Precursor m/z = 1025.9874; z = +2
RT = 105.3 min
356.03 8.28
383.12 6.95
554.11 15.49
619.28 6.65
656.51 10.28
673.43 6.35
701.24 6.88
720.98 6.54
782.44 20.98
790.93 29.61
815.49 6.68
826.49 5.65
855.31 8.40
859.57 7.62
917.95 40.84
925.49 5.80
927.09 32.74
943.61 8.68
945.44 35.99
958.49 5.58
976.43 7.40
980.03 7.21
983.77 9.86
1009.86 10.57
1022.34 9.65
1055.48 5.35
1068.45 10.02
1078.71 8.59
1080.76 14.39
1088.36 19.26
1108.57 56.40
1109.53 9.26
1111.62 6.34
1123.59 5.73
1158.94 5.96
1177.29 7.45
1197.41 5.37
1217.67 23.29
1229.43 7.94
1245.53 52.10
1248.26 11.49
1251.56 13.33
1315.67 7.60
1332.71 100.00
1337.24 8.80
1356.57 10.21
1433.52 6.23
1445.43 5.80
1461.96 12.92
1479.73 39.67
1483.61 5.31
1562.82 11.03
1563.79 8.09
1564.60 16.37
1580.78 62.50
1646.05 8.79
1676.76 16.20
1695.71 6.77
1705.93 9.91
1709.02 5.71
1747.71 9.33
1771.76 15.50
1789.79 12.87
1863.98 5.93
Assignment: [Formyl]-AVGSGATFSHYYYMILSR
Estimated confidence: 80%
Competing matches: -
Measured neutral mass: 2049.960 Da
Assignments:
619.28	y5
701.24	b8-H2O
782.44	y6
790.93	y12 2+
826.49	y13 2+
855.31	y14 2+
917.95	y16-H2O 2+
925.49	b10-H2O
927.09	y16 2+
945.44	y7
976.43	y17 2+
1108.57	y8
1109.53	y8 isotope
1245.53	y9
1251.56	b12-H2O
1315.67	y10-NH3
1332.71	y10
1479.73	y11
1562.82	y12-H2O
1580.78	y12
1676.76	b15
1709.02	y14
1771.76	b16-H2O
1789.79	b16

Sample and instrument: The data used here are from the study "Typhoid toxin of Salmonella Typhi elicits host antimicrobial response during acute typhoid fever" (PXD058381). The origin of the sample is Homo sapiens. Plasma immunodepleted of 14 abundant proteins (MARS-14), acetone precipitated, S-Trap trypsin digestion; nanoLC (125 min gradient, C18) on Orbitrap Elite, label-free quantification with MaxQuant. Experimental condition: material: blood plasma, immunodepleted of 14 abundant proteins. Protein cleavage by trypsin. Acquisition: CID on LTQ Orbitrap Elite. The fragment scans are low resolution (about ±0.5 m/z).